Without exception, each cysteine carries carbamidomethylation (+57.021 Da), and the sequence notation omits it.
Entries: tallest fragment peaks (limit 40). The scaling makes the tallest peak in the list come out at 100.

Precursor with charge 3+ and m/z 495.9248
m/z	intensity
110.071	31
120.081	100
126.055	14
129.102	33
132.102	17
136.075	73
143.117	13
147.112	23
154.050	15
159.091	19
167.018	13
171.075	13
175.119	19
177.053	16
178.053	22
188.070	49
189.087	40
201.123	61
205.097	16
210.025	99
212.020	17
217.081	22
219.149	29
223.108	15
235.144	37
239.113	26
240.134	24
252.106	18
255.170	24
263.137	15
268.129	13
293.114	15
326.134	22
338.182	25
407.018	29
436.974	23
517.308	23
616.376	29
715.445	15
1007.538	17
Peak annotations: 147.112 y1, 517.308 y4, 616.376 y5, 715.445 y6, 217.081 b2, 129.102 y1-H2O, 189.087 a2, 136.075 imm Y
Candidates:
- SEYVYEVVVDRK [very likely]
PTMs: none
Calculated monoisotopic mass: 1484.7511 Da
Precursor mass error: +1.0 ppm
Explained intensity: 23%
Source protein: Bleomycin hydrolase (BLMH, Q13867)
Taxon: Homo sapiens
Order not shown by the fragments: S1-E2, Y3-E6, V9-R11

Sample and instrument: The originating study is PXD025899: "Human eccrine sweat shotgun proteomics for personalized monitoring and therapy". Sample from Homo sapiens. Sample conditions: material: eccrine sweat; clinical group: healthy. Cleaved with trypsin. Tandem mass spectra were obtained on Q Exactive Plus. The peak lists were processed by MaxQuant, which moves fragments of known charge to their 1+ m/z.